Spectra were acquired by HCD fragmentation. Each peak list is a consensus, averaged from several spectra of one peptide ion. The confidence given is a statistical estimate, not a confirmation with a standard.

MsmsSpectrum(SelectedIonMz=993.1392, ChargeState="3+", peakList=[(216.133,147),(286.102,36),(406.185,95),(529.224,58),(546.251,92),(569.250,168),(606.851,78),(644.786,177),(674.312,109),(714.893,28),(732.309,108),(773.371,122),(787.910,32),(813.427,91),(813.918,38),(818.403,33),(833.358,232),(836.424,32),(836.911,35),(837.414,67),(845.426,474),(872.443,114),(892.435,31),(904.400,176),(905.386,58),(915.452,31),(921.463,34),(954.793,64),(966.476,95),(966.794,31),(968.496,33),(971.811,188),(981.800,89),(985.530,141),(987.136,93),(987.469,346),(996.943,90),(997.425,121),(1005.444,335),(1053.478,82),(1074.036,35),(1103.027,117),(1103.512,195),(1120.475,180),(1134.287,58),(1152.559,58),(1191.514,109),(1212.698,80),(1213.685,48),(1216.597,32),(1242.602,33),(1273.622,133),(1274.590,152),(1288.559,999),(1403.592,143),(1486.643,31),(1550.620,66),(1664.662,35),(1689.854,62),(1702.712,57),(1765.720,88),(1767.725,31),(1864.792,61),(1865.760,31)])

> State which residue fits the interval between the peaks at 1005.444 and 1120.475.
Observed 115.031, residue mass 115.027, matched to aspartate (D).

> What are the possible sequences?
DTSKNQVVLKVTNM[+15.9949]DPADTATYYC[+57.0215]AR
Estimated confidence: high

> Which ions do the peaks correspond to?
mz,ion
216.13,int. SK
286.10,b3-H2O
406.19,y3
529.22,b5-NH3
546.25,b5
569.25,y4
606.85,b11^2
644.79,y11^2
674.31,b6
732.31,y5
773.37,b7
787.91,b14^2
833.36,y6
836.42,b15-H2O^2
836.91,b15-NH3^2
837.41,b15-NH3^2 iso1
845.43,b15^2
872.44,b8
904.40,y7
954.79,y25^3
968.50,b9-NH3
971.81,p-CH4SO^3
985.53,b9
987.14,p-H2O^3
987.47,p-NH3^3
996.94,y17^2
1005.44,y8
1053.48,y18^2
1103.03,y19^2
1103.51,y19^2 iso1
1120.48,y9
1152.56,y20^2
1191.51,y10
1212.70,b11
1213.69,b11 iso1
1216.60,y21^2
1273.62,y22^2
1288.56,y11
1403.59,y12
1486.64,y13-CH4SO
1550.62,y13
1664.66,y14
1689.85,b15
1765.72,y15
1864.79,y16